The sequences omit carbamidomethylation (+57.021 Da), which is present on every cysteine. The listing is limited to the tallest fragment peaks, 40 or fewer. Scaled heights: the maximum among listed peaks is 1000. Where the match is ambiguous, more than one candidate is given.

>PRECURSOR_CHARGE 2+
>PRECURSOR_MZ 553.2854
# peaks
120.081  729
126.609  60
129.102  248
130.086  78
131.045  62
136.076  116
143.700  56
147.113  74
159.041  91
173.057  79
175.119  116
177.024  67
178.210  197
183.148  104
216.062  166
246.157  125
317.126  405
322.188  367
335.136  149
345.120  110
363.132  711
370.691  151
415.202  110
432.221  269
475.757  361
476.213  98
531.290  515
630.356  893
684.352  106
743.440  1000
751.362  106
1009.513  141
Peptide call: [Carbamyl]-DGFLVVNGNK - 0.85
Modified residues: carbamylation on the N-terminus; Precursor mass error: -0.1 ppm; Matched intensity: 67%; Protein: Glyceraldehyde-3-phosphate dehydrogenase (LOC113509001, A0A2H4WW83); Position in protein: 61-70; Residues whose order the peaks leave open: N7-N9
Labelled peaks: y1 = 147.113, y4 = 432.221, y5 = 531.290, y6 = 630.356, y7 = 743.440, b1 = 159.041, b2 = 216.062, b3 = 363.132, b4 = 476.213, y1-18 = 129.102, y1-17 = 130.086, y4-17 = 415.202, b3-18 = 345.120, a1 = 131.045, a3 = 335.136, imm. F = 120.081

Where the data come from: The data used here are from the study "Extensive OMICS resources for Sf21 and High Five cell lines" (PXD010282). The study covers Spodoptera frugiperda and Trichoplusia ni. The sample: strain: High Five; material: cells; extract: tryptic peptides, high pH reversed-phase prefractionated; method: MaxQuant Andromeda peak list, HCD FTMS. Digested with trypsin. Fragment m/z values are singly charged equivalents where a charge could be assigned, and as recorded otherwise.